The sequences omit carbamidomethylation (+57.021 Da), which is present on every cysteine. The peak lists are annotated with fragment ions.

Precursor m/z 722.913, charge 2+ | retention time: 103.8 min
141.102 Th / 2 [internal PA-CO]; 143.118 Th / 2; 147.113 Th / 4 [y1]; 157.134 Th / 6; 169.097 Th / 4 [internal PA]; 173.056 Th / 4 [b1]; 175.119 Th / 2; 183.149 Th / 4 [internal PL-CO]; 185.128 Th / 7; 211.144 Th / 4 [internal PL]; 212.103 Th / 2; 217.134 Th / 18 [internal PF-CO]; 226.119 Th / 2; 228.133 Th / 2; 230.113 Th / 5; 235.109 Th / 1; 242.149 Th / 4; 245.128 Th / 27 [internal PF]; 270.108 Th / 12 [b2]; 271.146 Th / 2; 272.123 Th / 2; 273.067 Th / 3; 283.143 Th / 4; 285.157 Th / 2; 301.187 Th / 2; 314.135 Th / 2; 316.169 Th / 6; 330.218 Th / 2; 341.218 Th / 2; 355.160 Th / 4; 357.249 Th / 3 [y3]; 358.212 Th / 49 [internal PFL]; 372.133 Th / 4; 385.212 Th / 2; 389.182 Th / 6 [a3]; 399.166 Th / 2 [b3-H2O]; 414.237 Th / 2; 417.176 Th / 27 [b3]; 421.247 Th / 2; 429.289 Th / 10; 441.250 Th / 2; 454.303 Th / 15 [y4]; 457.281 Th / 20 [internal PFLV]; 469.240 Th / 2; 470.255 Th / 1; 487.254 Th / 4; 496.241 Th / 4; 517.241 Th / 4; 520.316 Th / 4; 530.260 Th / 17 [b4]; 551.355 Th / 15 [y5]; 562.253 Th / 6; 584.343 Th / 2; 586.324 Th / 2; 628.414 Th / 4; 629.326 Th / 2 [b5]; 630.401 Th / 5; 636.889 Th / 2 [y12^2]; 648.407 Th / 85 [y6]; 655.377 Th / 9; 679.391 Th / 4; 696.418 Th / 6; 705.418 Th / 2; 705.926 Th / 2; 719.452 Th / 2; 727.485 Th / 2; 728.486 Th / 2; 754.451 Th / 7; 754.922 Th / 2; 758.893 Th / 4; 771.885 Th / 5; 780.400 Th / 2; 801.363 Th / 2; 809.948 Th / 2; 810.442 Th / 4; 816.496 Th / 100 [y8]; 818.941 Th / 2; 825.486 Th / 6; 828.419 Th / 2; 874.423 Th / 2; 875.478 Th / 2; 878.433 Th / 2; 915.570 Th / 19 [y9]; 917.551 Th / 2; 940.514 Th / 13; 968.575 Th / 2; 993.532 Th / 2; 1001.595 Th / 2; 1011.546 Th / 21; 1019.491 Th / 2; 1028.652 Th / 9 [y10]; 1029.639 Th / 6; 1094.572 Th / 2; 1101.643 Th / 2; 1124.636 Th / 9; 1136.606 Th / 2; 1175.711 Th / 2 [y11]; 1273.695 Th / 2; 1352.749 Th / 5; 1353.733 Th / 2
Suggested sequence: (+43.01)-EPFLVPAPPPPLK
Reliability: 99%
Other possibilities: none in contention
Calculated mass: 1443.8126 Da
Bond coverage: 10 of 12
Taxon: Homo sapiens

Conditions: Organism: Homo sapiens. Conditions of this sample: strain: NB4; material: cells; medium: RPMI-1640; method: label-free nanoLC-MS/MS, Q Exactive, Top10 HCD. The digesting enzyme was trypsin. Fragmentation technique: HCD.